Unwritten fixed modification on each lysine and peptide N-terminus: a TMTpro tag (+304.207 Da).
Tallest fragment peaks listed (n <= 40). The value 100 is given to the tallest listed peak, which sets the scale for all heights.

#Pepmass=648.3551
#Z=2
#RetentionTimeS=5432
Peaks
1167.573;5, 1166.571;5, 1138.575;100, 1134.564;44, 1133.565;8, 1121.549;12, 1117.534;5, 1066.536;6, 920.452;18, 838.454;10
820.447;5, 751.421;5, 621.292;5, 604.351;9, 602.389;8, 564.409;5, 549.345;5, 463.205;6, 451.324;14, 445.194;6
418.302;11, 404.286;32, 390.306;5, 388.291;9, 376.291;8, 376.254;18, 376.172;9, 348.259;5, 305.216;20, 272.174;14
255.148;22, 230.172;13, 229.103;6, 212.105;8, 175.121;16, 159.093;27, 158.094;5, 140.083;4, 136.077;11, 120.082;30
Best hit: APMFSWPR
How sure: secure, 99%
Chemical formula: C55[13C]7H91N13[15N]2O13S
Calculated mass: 1294.6817 Da
Precursor error: +10.8 ppm
Matched intensity: 39%
Backbone bonds with an ion: 6 of 7
Measured neutral mass: 1294.696 Da
Stretches of unproven order: P2-M3
Assignments:
mz,ion
120.082,immonium F
158.094,y1-NH3
159.093,immonium W
175.121,y1
255.148,y2-NH3
272.174,y2
305.216,cleaved tag
348.259,a1
376.172,int(PMF)
376.254,b1
463.205,int(PMFS)
604.351,b3
751.421,b4
820.447,b5-H2O
838.454,b5
920.452,y7

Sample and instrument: The material is from Mus musculus. Conditions of this sample: run type: fraction series; material: neocortex; fraction: basic pH fraction 30. Cleavage enzyme: trypsin. Fragmentation by HCD; spectra measured on Orbitrap Exploris 480.